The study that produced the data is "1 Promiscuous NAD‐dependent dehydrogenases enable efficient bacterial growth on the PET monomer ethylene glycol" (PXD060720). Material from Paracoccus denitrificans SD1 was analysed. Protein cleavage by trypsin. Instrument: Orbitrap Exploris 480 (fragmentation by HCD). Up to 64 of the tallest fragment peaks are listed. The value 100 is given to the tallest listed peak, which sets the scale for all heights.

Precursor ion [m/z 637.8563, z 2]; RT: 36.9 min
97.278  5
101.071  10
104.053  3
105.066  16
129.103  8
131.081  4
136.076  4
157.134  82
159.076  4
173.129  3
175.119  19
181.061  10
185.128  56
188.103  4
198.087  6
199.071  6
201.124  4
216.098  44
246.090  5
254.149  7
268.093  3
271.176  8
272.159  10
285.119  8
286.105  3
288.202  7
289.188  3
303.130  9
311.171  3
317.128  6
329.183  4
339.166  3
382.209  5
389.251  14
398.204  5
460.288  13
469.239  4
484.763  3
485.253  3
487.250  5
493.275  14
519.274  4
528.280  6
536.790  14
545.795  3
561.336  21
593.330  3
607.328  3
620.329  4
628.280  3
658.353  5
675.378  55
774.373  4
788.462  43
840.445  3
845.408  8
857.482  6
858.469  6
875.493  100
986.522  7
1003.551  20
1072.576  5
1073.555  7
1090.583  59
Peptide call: ALSQSLNTATIR
Probability correct: 0.99
Mods: none
Share of listed intensity explained: 84%
Protein match: peptidoglycan glycosyltransferase (Pden_2033, A1B3N1)
Position in protein: 481-492
Organism: Paracoccus denitrificans
Peak assignments:
* 101.071 = immonium Q
* 157.134 = a2
* 173.129 = int LS-CO
* 175.119 = y1
* 185.128 = b2
* 188.103 = int SQ-CO
* 198.087 = int SQ-H2O
* 201.124 = int LS
* 216.098 = int SQ
* 254.149 = b3-H2O
* 271.176 = y2-NH3
* 272.159 = b3
* 285.119 = int SQS-H2O
* 288.202 = y2
* 303.130 = int SQS
* 329.183 = y6-H2O++
* 382.209 = b4-H2O
* 389.251 = y3
* 460.288 = y4
* 469.239 = b5-H2O
* 487.250 = b5
* 493.275 = y9-H2O++
* 536.790 = y10-H2O++
* 545.795 = y10++
* 561.336 = y5
* 593.330 = y11-H2O++
* 658.353 = y6-NH3
* 675.378 = y6
* 788.462 = y7
* 857.482 = y8-H2O
* 858.469 = y8-NH3
* 875.493 = y8
* 986.522 = y9-NH3
* 1003.551 = y9
* 1072.576 = y10-H2O
* 1073.555 = y10-NH3
* 1090.583 = y10